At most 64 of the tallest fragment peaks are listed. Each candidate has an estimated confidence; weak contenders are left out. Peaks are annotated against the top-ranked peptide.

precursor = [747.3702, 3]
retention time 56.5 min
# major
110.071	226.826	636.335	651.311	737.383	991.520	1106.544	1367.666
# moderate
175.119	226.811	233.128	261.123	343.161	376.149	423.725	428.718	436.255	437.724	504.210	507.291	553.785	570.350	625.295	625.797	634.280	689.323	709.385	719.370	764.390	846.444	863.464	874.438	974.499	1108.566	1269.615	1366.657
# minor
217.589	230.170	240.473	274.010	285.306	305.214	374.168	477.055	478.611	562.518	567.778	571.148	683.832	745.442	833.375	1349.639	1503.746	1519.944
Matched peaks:
* 110.07 = Imm-H
* 175.12 = y1
* 233.13 = int. PY-CO
* 261.12 = int. PY
* 305.21 = cleaved tag
* 343.16 = int. N[Deamidated]QV
* 374.17 = y3-NH3
* 376.15 = int. PYN[Deamidated]
* 423.73 = y7-NH3^2
* 428.72 = b5-H2O^2
* 436.26 = b1
* 437.72 = b5^2
* 504.21 = int. PYN[Deamidated]Q
* 507.29 = b2
* 553.79 = y9^2
* 567.78 = b7^2
* 625.30 = b8^2
* 625.80 = b8^2 13C
* 634.28 = y5-NH3
* 636.34 = b3
* 651.31 = y5
* 683.83 = y11^2
* 689.32 = b9^2
* 709.39 = a4
* 719.37 = b4-H2O
* 737.38 = b4
* 764.39 = y6
* 846.44 = y7-NH3
* 863.46 = y7
* 874.44 = b5
* 974.50 = y8-NH3
* 991.52 = y8
* 1106.54 = y9
* 1269.62 = y10
* 1349.64 = y11-NH3
* 1366.66 = y11
* 1367.67 = y11 13C
Best match: [TMTpro]-MAETHPYN[Deamidated]QVIPYTDR
ID confidence: 0.99
Not ruled out: n/a
PTMs: a TMTpro tag on the N-terminus and deamidation on N8
Formula: C93[13C]7H151N23[15N]2O31S
Monoisotopic mass: 2239.0904 Da
Explained intensity: 81%
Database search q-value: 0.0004
Protein: NADH-quinone oxidoreductase subunit C/D (nuoC, Q6MIR5)
Order not fixed by the main ion series: P12-D15

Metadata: For digestion, trypsin was used. Mass spectrometer used: Orbitrap Fusion Lumos.